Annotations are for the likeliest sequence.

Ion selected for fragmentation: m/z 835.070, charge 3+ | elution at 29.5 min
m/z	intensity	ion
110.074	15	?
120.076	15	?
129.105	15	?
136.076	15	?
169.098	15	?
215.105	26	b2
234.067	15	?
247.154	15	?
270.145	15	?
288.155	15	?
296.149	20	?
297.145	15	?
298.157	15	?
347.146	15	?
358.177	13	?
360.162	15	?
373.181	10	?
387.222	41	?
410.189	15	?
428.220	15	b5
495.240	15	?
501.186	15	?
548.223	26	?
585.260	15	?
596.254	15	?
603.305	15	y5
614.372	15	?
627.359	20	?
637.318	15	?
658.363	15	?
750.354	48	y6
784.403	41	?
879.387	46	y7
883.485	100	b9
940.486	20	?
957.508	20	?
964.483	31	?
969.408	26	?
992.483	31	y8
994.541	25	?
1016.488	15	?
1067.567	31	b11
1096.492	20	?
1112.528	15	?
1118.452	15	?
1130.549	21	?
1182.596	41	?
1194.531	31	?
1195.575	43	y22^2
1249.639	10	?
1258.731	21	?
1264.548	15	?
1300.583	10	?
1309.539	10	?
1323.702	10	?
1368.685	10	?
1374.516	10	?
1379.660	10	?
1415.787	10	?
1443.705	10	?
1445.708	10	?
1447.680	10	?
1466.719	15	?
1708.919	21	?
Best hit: [Acetyl]-ATVGGIKDVPSNENSIEM[Oxidation]DELAR
Estimated probability: 0.90
Close rivals: none in contention
Monoisotopic mass: 2502.1908 Da
Bond coverage: 9 of 22
Organism: Cucumis melo
Precursor neutral mass: 2502.188 Da
Order not fixed by the main ion series: V3-G5, I6-V9, P10-S11, N12-S15, D19-R23

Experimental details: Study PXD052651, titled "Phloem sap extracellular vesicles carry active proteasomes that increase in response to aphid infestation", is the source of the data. Origin (species): Cucumis melo var. momordica. Experimental condition: material: phloem sap extracellular vesicles. Proteolysis was carried out with trypsin. Acquisition was done on TripleTOF 5600.